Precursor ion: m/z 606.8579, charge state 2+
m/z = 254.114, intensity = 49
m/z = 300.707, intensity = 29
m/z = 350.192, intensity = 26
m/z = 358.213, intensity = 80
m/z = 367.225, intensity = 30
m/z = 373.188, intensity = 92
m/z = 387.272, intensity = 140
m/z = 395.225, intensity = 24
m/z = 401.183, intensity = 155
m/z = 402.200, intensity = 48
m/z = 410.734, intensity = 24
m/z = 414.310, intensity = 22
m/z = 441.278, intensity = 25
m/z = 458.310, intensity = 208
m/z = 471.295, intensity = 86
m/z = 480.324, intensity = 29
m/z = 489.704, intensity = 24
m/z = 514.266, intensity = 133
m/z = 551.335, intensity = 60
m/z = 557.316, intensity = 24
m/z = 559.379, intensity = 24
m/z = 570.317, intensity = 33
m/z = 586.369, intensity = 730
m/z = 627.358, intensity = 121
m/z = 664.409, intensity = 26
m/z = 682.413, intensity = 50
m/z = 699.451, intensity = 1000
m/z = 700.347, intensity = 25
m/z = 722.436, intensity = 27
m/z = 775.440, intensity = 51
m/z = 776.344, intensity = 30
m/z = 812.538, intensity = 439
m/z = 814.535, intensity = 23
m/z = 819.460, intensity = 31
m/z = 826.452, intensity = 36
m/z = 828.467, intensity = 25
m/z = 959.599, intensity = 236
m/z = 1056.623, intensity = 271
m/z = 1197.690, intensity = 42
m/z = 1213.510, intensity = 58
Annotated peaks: none made
Peptide: unknown
Observed mass: 1211.701 Da

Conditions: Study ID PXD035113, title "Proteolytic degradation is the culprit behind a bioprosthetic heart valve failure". Source species: Homo sapiens. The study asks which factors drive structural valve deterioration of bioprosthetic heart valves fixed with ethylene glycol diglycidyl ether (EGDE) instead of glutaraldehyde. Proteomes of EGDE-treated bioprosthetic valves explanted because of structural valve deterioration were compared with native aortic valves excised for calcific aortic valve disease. Protease used: trypsin. Instrument | maXis.